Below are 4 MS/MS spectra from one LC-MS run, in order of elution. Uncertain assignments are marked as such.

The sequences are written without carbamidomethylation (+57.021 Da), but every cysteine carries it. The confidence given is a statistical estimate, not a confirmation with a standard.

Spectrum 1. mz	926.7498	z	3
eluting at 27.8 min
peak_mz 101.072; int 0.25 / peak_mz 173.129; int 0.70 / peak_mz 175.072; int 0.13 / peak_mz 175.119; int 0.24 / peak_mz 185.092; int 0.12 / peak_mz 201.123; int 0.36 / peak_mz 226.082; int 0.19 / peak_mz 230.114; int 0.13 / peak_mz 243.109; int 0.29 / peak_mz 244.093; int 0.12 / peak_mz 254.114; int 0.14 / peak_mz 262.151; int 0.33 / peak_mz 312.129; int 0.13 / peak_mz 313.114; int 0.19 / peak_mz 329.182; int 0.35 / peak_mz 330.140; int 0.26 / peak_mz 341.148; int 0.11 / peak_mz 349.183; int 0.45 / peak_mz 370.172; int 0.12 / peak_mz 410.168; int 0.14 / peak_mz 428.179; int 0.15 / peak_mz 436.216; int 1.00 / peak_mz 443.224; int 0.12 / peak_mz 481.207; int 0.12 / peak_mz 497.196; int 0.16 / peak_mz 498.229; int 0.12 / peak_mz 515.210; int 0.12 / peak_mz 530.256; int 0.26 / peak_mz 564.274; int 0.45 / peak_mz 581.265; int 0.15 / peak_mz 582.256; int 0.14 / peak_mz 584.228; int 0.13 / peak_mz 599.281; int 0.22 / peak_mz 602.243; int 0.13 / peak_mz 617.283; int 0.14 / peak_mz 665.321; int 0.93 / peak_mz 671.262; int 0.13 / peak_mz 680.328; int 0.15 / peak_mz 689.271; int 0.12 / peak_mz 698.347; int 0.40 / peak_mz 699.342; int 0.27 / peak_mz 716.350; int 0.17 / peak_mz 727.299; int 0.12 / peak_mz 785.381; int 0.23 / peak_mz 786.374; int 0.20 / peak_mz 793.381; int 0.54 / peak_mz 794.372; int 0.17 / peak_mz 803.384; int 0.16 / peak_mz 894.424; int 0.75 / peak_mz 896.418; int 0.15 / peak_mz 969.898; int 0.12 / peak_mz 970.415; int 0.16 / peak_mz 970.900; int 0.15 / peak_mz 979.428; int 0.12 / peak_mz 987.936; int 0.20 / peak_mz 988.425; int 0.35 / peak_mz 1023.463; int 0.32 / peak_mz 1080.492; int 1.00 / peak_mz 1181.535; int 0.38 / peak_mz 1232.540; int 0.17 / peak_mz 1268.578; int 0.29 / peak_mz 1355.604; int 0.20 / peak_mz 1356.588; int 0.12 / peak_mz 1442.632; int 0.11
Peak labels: no assignments
Interpretation: no reliable match

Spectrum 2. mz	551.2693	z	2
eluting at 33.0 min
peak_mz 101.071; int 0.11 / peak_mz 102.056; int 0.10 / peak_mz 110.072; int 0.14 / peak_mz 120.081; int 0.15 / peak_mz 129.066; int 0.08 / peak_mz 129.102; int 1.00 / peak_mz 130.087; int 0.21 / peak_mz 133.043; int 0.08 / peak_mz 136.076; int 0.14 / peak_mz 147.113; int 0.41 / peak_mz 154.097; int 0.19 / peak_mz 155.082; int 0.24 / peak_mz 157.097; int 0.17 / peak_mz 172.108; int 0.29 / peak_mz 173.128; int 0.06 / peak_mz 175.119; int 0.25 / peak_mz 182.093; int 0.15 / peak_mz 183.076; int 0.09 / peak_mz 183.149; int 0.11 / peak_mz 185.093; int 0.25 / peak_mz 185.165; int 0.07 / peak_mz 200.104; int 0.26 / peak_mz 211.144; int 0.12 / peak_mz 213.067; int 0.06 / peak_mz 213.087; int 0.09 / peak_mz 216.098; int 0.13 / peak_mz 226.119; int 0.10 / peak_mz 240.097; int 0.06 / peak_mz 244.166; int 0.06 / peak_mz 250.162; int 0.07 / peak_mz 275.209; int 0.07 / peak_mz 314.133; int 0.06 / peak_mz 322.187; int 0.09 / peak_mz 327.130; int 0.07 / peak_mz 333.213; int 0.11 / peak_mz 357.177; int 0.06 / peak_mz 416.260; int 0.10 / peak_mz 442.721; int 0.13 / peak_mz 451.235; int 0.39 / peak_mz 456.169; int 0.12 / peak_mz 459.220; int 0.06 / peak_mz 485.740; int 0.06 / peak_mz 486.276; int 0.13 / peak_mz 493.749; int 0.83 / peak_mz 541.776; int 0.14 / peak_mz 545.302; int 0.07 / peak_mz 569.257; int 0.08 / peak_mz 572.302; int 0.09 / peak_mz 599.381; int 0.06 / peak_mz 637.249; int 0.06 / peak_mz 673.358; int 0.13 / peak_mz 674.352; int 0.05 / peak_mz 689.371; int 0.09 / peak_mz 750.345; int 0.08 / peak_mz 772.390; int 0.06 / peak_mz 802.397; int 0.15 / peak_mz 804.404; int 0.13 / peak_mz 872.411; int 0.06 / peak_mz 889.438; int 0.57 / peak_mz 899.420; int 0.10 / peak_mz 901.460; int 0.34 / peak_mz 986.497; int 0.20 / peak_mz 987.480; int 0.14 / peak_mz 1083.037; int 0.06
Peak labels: no assignments
Interpretation: no peptide assigned

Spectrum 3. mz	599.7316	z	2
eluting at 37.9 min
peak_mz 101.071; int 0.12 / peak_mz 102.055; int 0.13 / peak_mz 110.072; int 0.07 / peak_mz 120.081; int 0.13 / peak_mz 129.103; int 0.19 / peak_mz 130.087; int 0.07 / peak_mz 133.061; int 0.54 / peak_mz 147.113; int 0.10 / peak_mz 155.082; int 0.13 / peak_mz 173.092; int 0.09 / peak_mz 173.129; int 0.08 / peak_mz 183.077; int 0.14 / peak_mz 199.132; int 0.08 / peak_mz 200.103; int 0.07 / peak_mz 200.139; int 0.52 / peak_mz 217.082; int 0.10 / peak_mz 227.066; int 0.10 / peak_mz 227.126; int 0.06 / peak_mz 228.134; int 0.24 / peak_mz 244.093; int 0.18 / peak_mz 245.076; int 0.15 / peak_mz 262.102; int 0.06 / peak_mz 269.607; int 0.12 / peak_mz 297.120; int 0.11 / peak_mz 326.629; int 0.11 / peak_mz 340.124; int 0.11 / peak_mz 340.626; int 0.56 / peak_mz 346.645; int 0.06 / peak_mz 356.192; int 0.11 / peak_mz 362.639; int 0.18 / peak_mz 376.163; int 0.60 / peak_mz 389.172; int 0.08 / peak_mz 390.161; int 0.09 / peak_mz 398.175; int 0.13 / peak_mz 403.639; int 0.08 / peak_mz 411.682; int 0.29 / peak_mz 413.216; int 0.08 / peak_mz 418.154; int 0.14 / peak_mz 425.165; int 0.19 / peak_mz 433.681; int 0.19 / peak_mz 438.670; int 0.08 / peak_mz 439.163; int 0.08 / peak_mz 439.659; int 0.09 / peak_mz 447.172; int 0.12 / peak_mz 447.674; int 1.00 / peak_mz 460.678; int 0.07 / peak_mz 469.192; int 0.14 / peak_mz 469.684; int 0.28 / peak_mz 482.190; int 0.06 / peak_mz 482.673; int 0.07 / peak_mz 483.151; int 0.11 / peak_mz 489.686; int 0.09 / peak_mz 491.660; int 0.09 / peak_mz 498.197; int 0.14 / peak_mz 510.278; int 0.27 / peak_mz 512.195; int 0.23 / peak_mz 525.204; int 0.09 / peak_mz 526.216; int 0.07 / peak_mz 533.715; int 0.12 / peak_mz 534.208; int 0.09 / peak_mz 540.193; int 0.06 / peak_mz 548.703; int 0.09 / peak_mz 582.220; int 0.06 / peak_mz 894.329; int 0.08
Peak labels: no assignments
Interpretation: no reliable match

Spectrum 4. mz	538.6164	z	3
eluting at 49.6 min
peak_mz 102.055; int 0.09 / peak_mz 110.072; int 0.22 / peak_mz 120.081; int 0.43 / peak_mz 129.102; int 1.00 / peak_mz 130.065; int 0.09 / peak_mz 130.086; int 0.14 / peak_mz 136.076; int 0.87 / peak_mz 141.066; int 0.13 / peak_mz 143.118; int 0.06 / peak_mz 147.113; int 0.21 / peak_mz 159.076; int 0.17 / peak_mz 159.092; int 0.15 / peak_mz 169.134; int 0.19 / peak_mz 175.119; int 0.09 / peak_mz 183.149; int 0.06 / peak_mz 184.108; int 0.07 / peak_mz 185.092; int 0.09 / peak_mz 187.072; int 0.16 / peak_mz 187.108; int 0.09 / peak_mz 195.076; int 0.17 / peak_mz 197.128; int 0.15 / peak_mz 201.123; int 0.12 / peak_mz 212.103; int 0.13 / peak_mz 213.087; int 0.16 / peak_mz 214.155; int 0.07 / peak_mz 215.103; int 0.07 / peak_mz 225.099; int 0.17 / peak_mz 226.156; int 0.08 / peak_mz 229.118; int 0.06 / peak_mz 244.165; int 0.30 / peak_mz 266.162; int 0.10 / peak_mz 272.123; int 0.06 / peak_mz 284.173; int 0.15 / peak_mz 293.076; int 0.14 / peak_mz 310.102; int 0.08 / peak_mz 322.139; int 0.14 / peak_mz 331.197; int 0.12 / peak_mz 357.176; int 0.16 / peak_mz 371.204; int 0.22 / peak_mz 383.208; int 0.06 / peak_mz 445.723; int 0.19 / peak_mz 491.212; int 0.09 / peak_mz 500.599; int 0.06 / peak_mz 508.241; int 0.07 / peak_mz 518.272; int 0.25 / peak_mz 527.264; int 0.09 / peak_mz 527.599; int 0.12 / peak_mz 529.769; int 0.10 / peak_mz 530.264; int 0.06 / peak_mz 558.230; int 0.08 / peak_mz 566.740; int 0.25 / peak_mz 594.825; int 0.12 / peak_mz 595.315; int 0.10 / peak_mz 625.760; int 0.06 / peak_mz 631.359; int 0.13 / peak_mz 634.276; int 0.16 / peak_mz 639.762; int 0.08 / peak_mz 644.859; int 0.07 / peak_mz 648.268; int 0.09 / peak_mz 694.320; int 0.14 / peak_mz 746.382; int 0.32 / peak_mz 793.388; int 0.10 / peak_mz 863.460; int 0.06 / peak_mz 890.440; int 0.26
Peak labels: no assignments
Interpretation: no reliable match

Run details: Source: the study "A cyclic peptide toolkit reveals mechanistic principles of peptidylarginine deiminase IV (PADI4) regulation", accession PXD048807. organism=Mus musculus. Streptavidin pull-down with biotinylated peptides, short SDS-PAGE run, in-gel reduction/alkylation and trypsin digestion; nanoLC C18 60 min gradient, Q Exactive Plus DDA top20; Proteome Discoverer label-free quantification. Sample details: strain: E14 mouse embryonic stem cells; material: cell lysate; genotype: stable expression of human PADI4; extract: cyclic peptide pull-down. Protein cleavage by trypsin. The data were collected using HCD fragmentation.